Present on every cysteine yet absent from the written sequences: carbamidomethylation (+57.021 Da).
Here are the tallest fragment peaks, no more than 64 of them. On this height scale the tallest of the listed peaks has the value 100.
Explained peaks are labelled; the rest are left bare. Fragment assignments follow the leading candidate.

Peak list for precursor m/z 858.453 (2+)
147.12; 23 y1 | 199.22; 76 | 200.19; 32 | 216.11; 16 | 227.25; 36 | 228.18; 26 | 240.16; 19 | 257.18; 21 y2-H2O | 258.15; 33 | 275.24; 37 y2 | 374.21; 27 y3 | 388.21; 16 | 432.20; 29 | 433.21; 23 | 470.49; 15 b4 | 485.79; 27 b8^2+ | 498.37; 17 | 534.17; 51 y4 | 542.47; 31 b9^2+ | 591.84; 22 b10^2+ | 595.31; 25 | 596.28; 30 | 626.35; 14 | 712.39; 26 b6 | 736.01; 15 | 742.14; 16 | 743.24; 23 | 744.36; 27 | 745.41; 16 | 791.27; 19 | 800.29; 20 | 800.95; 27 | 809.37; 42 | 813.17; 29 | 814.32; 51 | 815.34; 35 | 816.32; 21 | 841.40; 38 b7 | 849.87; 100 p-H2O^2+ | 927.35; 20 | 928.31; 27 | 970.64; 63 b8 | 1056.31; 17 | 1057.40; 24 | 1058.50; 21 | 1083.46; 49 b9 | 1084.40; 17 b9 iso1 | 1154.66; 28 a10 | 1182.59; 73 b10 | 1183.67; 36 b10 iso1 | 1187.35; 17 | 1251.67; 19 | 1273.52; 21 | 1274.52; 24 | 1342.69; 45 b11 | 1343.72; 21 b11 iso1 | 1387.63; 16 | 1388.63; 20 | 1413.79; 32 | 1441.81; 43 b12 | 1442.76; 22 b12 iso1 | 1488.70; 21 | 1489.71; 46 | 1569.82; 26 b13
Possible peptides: {"RIAELEEELVCVQK": "99%"}
Elemental formula: C73H126N20O25S
Theoretical neutral mass: 1714.8924 Da
Share of listed intensity explained: 44%
Protein: Golgin subfamily B member 1 (GOLGB1, Q14789)
Position in protein: 2654-2667
Precursor neutral mass: 1714.891 Da

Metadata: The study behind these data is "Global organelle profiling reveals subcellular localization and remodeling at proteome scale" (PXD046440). The study's record names Homo sapiens and Human coronavirus OC43. The sample: strain: HEK293; material: cells. Proteins were subjected to digestion with trypsin. The measurements used Orbitrap Fusion Lumos as the mass spectrometer and HCD for fragmentation. Expect fragment mass errors of up to 0.5 m/z.